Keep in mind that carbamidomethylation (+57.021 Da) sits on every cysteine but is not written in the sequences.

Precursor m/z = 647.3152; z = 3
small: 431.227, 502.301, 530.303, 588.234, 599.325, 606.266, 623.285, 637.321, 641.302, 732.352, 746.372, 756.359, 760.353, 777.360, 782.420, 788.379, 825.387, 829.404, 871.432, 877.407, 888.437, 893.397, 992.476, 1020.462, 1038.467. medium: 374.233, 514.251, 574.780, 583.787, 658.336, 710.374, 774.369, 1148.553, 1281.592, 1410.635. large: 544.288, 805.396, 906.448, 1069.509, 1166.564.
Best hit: M[Oxidation]LLGVEDPYTFNPYHK
Estimated probability: 0.99
Modified residues: oxidation on M1
Theoretical neutral mass: 1938.9186 Da
Precursor mass error: +2.7 ppm
Intensity explained: 81%
Bonds covered: 9 of 15
Residues whose order the peaks leave open: M1-G4, P13-K16
Interpreted peaks: 431.227 -> b4 | 530.303 -> b5 | 544.288 -> y4 | 574.780 -> y9-H2O(2+) | 583.787 -> y9(2+) | 623.285 -> internal-PYTFN | 641.302 -> y10(2+) | 658.336 -> y5 | 710.374 -> b7-CH4SO | 746.372 -> a7 | 756.359 -> b7-H2O | 774.369 -> b7 | 788.379 -> y6-NH3 | 805.396 -> y6 | 871.432 -> b8 | 888.437 -> y7-H2O | 906.448 -> y7 | 1069.509 -> y8 | 1148.553 -> y9-H2O | 1166.564 -> y9 | 1281.592 -> y10 | 1410.635 -> y11

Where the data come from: Derived from Arabidopsis thaliana. Experimental condition: strain: Col-0; time: 2.5 weeks growth; medium: soil, 16 hour photoperiod. The protein sample was treated with trypsin for digestion. Source instrument: Q Exactive.